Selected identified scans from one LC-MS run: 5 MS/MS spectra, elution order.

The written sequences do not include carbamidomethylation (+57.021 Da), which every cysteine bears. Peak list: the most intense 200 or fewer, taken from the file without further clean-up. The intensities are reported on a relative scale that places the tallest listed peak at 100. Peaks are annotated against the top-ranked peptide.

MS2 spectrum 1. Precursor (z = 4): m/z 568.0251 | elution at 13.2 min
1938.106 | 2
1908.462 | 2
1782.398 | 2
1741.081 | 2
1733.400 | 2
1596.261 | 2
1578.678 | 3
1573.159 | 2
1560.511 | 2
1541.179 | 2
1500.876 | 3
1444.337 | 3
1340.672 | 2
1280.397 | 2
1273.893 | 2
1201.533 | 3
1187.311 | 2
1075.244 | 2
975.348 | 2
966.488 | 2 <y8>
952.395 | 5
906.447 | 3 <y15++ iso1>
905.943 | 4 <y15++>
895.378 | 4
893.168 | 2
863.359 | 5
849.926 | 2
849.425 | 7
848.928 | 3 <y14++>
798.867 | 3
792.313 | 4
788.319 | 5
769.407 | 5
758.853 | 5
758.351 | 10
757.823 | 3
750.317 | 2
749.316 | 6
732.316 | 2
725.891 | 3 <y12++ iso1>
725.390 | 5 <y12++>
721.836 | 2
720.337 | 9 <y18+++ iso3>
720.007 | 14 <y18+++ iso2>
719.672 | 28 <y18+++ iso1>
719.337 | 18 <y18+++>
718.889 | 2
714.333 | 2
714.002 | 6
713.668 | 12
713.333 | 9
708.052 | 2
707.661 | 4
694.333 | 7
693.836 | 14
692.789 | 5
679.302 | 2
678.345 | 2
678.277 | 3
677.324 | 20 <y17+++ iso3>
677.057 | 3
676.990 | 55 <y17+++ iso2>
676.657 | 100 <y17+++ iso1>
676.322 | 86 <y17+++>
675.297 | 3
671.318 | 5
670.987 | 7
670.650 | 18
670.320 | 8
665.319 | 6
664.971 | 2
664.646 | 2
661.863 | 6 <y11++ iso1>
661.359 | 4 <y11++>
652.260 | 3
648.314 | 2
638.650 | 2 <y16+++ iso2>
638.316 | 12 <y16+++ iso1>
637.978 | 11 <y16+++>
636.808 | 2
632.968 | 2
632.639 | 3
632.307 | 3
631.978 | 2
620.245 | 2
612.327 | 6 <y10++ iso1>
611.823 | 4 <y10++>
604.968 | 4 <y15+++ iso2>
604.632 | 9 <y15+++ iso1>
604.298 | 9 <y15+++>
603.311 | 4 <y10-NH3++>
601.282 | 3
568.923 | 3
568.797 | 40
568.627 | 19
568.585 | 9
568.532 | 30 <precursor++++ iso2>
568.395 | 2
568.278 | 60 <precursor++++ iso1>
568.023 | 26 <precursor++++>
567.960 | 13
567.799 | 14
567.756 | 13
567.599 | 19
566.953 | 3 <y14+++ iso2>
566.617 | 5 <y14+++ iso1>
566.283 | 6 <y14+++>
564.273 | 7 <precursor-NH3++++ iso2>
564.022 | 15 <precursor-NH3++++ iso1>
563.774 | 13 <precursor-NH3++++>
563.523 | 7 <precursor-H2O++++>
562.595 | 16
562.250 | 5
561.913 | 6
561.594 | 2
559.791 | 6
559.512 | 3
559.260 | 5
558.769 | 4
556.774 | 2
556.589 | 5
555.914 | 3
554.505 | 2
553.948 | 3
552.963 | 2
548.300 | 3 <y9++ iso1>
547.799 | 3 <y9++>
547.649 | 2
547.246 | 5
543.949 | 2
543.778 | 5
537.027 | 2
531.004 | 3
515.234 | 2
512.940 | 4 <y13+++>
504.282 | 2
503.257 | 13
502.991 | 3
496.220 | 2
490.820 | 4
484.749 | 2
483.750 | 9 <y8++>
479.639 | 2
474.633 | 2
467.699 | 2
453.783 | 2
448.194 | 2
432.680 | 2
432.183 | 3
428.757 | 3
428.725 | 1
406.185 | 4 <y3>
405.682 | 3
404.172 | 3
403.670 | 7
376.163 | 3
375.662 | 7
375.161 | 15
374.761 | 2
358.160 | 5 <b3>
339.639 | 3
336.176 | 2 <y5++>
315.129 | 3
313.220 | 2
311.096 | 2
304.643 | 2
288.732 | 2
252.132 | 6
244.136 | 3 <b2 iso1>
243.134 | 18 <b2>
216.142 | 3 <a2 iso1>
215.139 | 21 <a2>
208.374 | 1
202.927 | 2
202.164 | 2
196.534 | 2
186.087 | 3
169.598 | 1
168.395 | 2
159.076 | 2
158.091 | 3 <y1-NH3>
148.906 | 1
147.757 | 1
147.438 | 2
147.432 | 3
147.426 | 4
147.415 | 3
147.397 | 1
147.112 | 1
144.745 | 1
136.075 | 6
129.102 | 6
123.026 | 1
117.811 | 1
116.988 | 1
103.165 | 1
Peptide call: LEDTNCSQVQKPPTHKACR
How sure: high, 99%
Backbone bonds with an ion: 13 of 18

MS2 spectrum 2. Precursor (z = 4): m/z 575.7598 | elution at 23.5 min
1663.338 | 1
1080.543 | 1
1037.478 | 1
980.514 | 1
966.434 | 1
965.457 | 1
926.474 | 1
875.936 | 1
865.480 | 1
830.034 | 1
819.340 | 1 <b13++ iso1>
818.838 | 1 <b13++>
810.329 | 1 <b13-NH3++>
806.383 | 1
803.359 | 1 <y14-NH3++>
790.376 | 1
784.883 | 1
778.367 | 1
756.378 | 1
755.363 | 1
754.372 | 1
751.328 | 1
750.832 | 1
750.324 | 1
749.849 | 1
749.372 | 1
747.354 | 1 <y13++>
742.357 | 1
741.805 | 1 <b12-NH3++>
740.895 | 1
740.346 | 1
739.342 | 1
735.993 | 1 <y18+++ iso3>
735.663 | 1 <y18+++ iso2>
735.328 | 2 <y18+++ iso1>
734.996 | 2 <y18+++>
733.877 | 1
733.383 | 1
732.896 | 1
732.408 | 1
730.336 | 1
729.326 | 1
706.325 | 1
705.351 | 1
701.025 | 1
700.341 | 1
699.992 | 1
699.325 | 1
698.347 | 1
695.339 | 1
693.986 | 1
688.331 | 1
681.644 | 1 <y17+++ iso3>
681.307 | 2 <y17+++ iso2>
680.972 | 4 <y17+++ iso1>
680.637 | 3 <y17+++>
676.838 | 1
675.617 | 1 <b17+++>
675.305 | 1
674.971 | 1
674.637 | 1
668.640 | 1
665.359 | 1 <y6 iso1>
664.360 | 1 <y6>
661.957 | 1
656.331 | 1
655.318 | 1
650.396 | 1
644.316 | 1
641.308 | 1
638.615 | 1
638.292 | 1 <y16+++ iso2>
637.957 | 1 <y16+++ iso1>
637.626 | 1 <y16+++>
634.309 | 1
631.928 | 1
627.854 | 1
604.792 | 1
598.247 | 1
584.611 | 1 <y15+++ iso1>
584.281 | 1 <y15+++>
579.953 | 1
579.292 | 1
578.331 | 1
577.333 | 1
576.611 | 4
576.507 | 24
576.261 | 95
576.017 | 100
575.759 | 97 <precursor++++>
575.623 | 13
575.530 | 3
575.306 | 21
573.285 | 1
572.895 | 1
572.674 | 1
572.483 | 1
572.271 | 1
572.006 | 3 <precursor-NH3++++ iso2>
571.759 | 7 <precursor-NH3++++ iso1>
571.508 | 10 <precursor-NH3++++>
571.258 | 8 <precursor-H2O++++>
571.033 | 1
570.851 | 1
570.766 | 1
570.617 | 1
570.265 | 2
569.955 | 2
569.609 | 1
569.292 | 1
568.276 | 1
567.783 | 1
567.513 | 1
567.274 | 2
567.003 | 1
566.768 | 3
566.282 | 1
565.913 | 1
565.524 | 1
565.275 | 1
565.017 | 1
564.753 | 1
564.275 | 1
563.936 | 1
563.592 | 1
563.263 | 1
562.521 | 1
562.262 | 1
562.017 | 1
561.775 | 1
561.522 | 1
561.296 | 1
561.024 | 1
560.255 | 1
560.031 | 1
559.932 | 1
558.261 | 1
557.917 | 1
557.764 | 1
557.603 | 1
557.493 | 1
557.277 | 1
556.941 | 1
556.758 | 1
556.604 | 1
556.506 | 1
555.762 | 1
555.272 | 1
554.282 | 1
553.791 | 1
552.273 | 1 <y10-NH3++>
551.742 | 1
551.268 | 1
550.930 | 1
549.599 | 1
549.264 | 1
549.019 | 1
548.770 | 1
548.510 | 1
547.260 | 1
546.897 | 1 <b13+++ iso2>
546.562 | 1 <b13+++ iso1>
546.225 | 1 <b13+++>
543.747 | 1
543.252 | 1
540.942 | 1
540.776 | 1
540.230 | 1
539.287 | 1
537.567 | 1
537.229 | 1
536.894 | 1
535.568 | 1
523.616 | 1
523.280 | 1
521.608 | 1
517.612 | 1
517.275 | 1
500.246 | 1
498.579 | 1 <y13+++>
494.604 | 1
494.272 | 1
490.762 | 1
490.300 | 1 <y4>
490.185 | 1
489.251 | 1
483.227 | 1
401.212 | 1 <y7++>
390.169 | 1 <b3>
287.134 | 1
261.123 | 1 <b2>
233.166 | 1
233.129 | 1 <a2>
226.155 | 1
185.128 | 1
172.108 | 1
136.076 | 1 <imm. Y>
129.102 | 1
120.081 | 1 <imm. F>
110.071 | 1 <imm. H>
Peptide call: PYECQECGRAFTHSSTLTR
How sure: fairly high, 90%
Backbone bonds with an ion: 9 of 18

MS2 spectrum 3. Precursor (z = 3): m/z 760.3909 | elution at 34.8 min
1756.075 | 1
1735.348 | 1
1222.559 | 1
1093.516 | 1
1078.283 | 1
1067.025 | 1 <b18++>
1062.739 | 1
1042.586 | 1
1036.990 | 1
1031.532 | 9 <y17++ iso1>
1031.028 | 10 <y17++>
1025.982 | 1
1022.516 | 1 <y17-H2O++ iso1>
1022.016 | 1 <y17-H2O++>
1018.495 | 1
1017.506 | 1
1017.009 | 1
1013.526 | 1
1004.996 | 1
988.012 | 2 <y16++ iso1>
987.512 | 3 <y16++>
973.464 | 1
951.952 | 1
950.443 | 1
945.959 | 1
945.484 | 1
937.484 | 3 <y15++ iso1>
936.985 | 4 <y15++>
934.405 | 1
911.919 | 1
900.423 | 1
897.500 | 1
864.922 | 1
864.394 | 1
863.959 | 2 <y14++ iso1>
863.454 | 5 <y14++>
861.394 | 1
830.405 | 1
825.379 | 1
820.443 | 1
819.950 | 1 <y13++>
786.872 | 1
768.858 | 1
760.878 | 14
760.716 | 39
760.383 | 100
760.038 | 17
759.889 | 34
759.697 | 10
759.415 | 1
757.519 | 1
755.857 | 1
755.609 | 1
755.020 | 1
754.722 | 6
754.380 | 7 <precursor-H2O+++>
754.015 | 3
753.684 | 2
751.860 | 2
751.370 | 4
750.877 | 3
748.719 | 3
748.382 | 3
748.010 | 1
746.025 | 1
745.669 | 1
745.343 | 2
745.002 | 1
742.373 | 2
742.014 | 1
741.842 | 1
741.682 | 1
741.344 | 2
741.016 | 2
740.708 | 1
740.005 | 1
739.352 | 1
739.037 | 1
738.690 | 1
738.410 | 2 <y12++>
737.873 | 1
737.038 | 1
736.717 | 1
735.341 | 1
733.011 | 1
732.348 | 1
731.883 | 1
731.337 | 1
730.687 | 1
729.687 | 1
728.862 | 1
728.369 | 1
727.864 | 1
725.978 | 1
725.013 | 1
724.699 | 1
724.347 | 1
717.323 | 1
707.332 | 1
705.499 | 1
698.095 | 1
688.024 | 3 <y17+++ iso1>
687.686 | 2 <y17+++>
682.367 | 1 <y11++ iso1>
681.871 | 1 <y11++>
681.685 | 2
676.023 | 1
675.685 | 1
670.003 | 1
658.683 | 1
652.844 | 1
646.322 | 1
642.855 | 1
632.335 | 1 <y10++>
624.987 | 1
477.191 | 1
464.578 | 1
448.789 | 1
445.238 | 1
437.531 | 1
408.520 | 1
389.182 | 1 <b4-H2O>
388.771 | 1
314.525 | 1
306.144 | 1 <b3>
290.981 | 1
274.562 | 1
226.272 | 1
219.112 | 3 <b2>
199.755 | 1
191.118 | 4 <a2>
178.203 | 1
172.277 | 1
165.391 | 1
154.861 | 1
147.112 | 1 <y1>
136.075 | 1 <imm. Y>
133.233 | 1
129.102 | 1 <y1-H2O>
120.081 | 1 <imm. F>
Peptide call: AFSTFSYLVQHQRIHTSEK
How sure: high, 99%
Backbone bonds with an ion: 9 of 18

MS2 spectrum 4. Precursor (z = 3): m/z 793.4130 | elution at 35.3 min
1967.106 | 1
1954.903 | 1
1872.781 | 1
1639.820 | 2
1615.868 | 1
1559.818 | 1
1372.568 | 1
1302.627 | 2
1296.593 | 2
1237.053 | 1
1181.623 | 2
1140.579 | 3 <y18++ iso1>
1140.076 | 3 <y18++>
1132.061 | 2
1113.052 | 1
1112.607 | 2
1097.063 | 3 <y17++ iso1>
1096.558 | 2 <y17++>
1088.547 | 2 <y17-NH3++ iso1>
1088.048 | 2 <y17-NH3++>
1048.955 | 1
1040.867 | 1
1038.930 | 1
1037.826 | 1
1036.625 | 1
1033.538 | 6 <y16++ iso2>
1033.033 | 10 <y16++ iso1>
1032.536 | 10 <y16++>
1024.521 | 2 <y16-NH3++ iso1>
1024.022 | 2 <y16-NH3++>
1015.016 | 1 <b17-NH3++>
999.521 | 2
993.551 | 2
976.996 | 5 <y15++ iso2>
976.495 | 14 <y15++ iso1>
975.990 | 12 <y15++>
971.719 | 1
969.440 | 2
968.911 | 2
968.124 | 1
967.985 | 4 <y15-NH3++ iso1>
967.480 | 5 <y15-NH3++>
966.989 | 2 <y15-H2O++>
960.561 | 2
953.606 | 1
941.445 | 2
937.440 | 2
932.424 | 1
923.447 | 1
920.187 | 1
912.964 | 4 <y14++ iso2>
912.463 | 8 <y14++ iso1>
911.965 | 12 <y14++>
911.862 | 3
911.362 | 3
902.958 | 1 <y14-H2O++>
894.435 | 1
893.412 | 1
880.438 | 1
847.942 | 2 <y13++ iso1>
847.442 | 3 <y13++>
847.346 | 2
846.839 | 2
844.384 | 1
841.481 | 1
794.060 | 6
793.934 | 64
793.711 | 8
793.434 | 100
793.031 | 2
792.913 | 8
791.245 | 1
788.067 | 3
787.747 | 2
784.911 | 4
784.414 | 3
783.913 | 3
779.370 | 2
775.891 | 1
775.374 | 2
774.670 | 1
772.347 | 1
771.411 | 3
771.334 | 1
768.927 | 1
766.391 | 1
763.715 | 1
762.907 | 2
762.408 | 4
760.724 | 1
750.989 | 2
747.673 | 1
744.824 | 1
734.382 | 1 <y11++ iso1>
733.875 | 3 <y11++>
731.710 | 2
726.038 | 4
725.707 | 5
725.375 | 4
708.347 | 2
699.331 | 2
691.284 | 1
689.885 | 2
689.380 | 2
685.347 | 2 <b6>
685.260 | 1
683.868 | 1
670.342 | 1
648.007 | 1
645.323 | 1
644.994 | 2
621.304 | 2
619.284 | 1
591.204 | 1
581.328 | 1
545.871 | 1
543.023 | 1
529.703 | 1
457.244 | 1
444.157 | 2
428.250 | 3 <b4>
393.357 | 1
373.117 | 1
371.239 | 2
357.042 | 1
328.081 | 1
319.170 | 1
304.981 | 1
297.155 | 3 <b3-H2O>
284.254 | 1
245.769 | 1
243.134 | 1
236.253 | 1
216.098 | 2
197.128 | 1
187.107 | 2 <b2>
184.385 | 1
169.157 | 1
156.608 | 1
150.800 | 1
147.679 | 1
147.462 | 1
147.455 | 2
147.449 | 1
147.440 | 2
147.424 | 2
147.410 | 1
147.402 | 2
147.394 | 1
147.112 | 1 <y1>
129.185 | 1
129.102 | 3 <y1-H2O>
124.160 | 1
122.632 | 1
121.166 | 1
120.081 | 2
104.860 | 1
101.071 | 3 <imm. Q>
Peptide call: VSQLQEQVELDQNHLQRWK
How sure: fairly high, 90%
Backbone bonds with an ion: 8 of 18

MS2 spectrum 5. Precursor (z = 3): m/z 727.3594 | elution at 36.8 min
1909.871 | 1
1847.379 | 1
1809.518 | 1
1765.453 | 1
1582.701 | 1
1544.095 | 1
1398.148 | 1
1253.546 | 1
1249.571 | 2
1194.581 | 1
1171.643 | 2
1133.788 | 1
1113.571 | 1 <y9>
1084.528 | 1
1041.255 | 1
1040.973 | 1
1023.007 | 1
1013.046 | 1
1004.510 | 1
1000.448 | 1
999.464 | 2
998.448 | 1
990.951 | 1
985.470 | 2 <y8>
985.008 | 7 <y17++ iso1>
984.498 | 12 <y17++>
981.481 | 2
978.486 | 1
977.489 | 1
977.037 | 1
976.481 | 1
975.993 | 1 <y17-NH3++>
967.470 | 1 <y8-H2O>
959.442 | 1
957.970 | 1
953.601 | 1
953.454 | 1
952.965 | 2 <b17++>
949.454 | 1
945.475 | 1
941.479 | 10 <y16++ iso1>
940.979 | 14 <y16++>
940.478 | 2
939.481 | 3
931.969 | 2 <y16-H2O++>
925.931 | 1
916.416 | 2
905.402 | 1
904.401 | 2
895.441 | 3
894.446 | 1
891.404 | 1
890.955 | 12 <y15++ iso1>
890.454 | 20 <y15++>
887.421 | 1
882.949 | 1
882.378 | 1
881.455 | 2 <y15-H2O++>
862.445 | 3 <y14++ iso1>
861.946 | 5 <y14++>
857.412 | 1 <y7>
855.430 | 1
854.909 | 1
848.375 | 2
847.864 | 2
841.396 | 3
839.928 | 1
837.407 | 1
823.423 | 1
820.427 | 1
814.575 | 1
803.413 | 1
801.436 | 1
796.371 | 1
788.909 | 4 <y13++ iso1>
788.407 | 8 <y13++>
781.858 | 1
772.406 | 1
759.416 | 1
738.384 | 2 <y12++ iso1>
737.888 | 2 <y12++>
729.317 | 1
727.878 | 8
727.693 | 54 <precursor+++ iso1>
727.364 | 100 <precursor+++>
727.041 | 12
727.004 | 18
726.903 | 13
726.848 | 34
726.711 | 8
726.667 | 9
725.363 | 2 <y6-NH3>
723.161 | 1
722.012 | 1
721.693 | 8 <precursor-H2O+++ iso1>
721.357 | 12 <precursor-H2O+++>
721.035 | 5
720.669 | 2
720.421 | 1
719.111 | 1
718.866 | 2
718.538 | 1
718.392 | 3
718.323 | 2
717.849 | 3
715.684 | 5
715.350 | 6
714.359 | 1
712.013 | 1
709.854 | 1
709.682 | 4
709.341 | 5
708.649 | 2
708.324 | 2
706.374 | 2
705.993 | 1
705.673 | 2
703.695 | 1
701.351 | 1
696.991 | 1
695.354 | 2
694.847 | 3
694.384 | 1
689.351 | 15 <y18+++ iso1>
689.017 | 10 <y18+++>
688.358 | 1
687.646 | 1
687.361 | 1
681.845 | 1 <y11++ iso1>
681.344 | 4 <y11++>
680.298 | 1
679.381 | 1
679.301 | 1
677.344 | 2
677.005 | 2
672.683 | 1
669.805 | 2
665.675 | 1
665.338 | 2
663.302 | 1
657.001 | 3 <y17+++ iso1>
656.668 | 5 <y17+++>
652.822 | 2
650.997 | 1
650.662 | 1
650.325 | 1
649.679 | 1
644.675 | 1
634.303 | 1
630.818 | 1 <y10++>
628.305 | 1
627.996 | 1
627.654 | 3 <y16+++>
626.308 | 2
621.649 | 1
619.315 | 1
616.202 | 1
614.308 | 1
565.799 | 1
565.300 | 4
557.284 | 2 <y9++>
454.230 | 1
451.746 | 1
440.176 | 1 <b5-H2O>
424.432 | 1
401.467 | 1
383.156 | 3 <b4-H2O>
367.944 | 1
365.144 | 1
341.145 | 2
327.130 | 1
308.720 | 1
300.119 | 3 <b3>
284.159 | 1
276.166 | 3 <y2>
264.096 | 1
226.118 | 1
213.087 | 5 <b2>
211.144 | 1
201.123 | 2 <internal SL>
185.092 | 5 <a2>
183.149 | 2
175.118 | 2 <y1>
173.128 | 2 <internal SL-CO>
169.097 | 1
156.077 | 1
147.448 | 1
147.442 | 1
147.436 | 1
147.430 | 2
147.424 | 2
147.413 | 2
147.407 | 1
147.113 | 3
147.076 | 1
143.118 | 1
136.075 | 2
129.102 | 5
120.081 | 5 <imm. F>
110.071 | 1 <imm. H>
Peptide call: DPSTGFTLTFKQDHSLETR
How sure: high, 99%
Backbone bonds with an ion: 14 of 18

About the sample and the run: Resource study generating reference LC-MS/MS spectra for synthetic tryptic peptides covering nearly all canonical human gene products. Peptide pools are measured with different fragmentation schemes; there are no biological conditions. The sample: run type: standard. Fragment ions were generated by HCD. The sample consists of synthetic peptides.